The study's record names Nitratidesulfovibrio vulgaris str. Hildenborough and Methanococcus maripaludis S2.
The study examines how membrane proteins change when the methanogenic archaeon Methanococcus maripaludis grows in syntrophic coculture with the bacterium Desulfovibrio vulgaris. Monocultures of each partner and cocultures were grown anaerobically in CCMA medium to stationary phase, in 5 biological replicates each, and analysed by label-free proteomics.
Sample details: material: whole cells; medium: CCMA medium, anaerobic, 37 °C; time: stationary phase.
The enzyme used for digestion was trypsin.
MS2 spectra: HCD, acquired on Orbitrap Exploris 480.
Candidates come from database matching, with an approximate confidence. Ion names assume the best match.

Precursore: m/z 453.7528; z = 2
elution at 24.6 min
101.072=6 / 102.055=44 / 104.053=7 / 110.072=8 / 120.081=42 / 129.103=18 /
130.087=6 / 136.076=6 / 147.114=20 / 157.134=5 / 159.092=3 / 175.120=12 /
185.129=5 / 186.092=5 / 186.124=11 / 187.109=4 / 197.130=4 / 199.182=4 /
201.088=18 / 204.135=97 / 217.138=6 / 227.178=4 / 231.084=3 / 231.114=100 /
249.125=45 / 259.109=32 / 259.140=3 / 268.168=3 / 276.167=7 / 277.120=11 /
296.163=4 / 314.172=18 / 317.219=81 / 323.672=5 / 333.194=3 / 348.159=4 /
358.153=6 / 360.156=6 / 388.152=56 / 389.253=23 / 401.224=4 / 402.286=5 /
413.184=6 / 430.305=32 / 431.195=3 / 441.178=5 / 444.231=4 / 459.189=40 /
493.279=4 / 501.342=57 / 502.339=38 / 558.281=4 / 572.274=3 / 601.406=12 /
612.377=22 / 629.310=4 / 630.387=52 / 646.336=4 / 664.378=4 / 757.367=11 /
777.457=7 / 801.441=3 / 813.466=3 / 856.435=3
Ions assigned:
- a1, 102.055
- Imm-F, 120.081
- y1-H2O, 129.103
- y1-NH3, 130.087
- y1, 147.114
- int. AI-CO, 157.134
- int. AI, 185.129
- y2-H2O, 186.124
- y2-NH3, 187.109
- int. II-CO, 199.182
- int. EA, 201.088
- y2, 204.135
- int. II, 227.178
- a2, 249.125
- b2-H2O, 259.109
- b2, 277.120
- int. EAI-H2O, 296.163
- int. EAI, 314.172
- y3, 317.219
- int. FEA, 348.159
- b3-H2O, 388.152
- y4, 430.305
- b4-H2O, 459.189
- y5, 501.342
- b5-H2O, 572.274
- y6-H2O, 612.377
- y6, 630.387
- y7, 777.457
Best match: EFEAIIGK
Chance of being right: 99%
Other contenders: none
Theoretical neutral mass: 905.4858 Da; Error: +5.7 ppm; Backbone bonds with an ion: 7 of 7; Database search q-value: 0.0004; Measured neutral mass: 905.491 Da